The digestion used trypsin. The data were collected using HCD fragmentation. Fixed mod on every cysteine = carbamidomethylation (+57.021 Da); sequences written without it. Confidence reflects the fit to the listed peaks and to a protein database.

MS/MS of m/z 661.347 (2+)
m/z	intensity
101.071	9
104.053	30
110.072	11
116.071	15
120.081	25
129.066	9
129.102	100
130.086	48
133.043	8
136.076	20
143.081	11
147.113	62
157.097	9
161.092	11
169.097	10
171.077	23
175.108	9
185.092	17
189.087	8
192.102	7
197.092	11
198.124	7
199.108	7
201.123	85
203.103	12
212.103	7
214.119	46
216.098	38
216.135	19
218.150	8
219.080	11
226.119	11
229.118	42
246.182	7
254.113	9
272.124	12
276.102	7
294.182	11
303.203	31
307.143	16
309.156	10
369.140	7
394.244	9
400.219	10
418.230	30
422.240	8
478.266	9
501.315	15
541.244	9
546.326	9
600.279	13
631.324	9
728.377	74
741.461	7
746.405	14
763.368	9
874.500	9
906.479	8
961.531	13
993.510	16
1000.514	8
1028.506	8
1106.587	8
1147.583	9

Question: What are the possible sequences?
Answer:
- TNLSGRQSPSFK, 99%

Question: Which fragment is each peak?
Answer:
y1-H2O+ 129.10
y1+ 147.11
y1-NH3+ 130.09
b2+ 216.10
imm. F 120.08
y9+ 993.51
SPS internal 272.12
y2+ 294.18
SPS-H2O internal 254.11
y4+ 478.27
imm. Q 101.07
y8+ 906.48
b10+ 1028.51
a10+ 1000.51
y10+ 1106.59

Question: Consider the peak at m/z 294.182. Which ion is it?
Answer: It is y2+ at m/z 294.182: the last 2 residues (FK), charge 1+.